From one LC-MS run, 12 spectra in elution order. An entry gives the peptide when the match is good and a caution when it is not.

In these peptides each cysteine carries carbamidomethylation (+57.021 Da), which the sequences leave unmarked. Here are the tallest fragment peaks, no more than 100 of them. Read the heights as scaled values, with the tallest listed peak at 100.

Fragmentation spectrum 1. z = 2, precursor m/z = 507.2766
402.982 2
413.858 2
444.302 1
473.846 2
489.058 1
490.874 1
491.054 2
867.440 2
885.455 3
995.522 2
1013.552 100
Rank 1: ASRPSRPDK (prob. 0.45)
Fragment annotation:
  867.440 b_8
  1013.552 prec

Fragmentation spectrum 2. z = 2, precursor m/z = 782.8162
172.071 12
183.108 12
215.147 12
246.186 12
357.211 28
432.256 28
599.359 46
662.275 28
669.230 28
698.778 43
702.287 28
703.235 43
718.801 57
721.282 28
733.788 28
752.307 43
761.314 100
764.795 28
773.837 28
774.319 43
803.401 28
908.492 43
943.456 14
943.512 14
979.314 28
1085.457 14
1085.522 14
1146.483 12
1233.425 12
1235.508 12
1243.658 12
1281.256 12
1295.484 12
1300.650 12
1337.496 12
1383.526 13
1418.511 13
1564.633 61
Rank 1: unknown

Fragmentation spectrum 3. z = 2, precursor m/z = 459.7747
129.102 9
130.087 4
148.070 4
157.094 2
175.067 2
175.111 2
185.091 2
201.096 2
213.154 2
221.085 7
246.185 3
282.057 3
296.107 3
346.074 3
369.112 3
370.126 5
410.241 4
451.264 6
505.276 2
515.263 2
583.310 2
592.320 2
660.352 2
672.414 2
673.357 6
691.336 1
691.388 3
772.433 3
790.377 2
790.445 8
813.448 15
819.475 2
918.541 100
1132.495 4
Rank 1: KVVQSMVK (prob. 0.85)
Mods: none
Formula: C40H75N11O11S
Fragment annotation:
  246.185 y_2
  592.320 y_5
  691.388 y_6
  790.445 y_7
  673.357 b_6
  772.433 b_7
  129.102 y_1-H2O
  130.087 y_1-NH3
  451.264 prec-NH3 2+
  918.541 prec

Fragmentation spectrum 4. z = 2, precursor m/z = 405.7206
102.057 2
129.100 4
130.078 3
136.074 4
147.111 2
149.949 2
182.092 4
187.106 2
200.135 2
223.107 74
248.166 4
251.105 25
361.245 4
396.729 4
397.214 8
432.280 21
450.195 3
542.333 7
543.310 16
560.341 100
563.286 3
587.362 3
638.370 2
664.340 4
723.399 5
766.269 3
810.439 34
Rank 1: SYQALTK (prob. 0.95)
Mods: none
Formula: C36H59N9O12
Fragment annotation:
  147.111 y_1
  361.245 y_3
  432.280 y_4
  560.341 y_5
  723.399 y_6
  251.105 b_2
  450.195 b_4
  563.286 b_5
  664.340 b_6
  542.333 y_5-H2O
  543.310 y_5-NH3
  223.107 a_2
  397.214 prec-NH3 2+
  810.439 prec
  136.074 imm(Y)

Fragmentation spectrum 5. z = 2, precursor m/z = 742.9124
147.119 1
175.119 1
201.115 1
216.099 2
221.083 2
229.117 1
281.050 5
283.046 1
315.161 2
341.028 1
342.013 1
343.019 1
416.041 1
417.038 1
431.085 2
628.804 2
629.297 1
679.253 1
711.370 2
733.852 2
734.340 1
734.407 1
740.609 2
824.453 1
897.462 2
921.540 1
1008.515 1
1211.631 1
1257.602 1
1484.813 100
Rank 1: SQVVSNSPEIIRR (prob. 0.45)
Fragment annotation:
  175.119 y_1
  216.099 b_2
  315.161 b_3
  734.407 prec-NH3 2+
  1484.813 prec

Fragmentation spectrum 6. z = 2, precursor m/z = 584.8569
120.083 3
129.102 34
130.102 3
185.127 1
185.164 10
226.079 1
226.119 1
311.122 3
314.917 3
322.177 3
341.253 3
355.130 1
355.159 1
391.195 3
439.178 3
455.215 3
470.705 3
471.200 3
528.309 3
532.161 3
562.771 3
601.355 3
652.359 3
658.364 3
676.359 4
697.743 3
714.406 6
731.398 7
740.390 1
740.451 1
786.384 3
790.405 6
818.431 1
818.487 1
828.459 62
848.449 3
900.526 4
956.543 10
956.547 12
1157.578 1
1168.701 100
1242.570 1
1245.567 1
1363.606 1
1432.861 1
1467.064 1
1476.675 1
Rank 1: IVKPELLSNR (prob. 0.55)
Fragment annotation:
  731.398 y_6
  828.459 y_7
  956.547 y_8
  528.309 y_9 2+
  341.253 b_3
  185.164 a_2
  1168.701 prec

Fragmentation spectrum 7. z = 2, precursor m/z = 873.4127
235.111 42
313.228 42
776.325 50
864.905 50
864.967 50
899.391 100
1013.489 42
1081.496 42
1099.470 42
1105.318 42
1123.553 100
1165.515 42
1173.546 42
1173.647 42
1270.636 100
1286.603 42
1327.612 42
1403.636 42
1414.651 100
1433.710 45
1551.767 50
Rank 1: GHHQYEFISVENGTK (prob. 0.40)
Fragment annotation:
  1123.553 y_10
  1286.603 y_11
  1551.767 y_13
  899.391 b_7
  1327.612 b_11
  1081.496 b_9-H2O
  864.905 prec-NH3 2+

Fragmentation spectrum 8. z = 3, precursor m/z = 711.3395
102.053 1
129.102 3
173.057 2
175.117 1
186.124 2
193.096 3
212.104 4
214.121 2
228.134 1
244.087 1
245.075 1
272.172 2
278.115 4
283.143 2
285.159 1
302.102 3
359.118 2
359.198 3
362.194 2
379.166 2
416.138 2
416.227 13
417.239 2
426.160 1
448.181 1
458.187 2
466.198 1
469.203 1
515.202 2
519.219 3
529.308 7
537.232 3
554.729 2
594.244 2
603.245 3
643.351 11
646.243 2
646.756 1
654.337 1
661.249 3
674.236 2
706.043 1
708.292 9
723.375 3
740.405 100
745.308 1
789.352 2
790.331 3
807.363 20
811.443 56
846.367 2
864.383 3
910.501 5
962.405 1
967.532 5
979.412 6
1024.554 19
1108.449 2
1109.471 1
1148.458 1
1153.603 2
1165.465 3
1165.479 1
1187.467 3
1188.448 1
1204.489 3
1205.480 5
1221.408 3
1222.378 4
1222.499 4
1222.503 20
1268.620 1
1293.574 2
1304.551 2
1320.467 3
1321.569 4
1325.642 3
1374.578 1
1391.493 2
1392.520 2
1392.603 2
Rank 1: none found

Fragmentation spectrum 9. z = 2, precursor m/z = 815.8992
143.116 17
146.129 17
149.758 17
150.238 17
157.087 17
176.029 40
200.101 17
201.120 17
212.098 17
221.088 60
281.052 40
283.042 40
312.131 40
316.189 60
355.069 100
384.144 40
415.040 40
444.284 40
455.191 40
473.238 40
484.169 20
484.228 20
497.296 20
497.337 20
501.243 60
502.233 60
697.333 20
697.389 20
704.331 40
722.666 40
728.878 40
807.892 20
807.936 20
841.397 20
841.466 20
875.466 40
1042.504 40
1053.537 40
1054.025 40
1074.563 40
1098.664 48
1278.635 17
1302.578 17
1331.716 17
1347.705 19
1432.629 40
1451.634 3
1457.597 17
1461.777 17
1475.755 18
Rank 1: no reliable match

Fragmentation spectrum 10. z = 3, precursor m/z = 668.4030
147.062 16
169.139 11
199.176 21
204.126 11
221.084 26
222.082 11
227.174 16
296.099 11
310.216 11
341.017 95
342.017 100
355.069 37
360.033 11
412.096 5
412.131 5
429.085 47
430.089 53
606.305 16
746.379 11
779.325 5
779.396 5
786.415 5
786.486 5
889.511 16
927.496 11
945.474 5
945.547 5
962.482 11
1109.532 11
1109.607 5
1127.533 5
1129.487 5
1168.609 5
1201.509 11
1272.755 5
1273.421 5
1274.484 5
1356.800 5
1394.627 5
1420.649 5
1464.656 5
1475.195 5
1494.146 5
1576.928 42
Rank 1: ILTVPPTIIKPEPLWTGK (prob. 0.40)
Fragment annotation:
  927.496 y_8
  1576.928 y_14
  945.547 y_17 2+
  227.174 b_2
  310.216 b_3-H2O

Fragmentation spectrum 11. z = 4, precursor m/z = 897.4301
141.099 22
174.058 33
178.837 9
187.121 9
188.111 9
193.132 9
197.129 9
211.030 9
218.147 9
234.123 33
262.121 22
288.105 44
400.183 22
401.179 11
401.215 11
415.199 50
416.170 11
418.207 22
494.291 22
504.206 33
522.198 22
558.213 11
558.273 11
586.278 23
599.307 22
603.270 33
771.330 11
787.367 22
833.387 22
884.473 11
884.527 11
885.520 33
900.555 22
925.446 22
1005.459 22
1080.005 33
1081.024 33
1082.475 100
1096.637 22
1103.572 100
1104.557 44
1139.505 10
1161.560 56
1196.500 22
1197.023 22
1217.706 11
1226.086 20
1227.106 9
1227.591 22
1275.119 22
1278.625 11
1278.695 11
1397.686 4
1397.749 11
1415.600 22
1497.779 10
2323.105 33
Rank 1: [Acetyl]-MNFSVSSATAVQYEQEYSAHNYHPLPVVFTK (prob. 0.60)
Fragment annotation:
  494.291 y_4
  900.555 y_8
  1161.560 y_19 2+
  1275.119 y_21 2+
  174.058 b_1
  288.105 b_2
  522.198 b_4
  603.270 b_5-H2O

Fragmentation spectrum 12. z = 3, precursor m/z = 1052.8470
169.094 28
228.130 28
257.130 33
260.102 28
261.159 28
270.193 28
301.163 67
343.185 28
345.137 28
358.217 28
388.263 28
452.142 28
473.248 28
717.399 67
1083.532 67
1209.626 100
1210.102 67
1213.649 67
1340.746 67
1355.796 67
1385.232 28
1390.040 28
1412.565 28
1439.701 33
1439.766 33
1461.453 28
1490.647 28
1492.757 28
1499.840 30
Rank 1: not identified

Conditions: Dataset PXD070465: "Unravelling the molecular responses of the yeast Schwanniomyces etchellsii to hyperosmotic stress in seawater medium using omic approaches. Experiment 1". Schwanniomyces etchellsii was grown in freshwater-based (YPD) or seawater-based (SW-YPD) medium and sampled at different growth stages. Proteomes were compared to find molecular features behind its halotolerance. Sample conditions: organism: Schwanniomyces etchellsii; strain: CECT 11406; material: yeast cells. The protease used was trypsin. Source instrument: TripleTOF 6600+.